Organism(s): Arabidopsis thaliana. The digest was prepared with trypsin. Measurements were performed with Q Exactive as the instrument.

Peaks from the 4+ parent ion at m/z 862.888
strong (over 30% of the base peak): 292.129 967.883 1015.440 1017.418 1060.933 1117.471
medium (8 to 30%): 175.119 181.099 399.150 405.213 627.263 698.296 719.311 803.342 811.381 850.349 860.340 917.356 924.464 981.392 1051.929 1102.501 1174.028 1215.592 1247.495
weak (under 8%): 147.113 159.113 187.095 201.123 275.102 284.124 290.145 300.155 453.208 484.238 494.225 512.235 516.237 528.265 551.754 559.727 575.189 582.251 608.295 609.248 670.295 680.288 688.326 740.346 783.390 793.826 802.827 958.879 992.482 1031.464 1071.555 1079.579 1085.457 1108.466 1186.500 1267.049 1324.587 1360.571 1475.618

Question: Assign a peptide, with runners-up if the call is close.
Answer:
1) YQLPGEDLDALISVTNDEDLEHMMHEYDR | 99%

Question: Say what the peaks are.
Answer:
* 175.119 = y1
* 201.123 = int. IS
* 275.102 = b2-NH3
* 284.124 = y6³⁺
* 290.145 = y2
* 292.129 = b2
* 300.155 = int. LDA
* 399.150 = int. PGED
* 405.213 = b3
* 453.208 = y3
* 512.235 = int. PGEDL
* 559.727 = y8²⁺
* 582.251 = y4
* 627.263 = int. PGEDLD
* 688.326 = b6
* 719.311 = y5
* 793.826 = y12-H2O²⁺
* 802.827 = y12²⁺
* 850.349 = y6
* 860.340 = y13²⁺
* 917.356 = y14²⁺
* 958.879 = y15-H2O²⁺
* 967.883 = y15²⁺
* 981.392 = y7
* 1015.440 = y26³⁺
* 1017.418 = y16²⁺
* 1031.464 = b9
* 1051.929 = y17-H2O²⁺
* 1060.933 = y17²⁺
* 1102.501 = b10
* 1108.466 = y18-H2O²⁺
* 1117.471 = y18²⁺
* 1174.028 = y19²⁺
* 1215.592 = b11
* 1247.495 = y9
* 1267.049 = y21²⁺
* 1360.571 = y10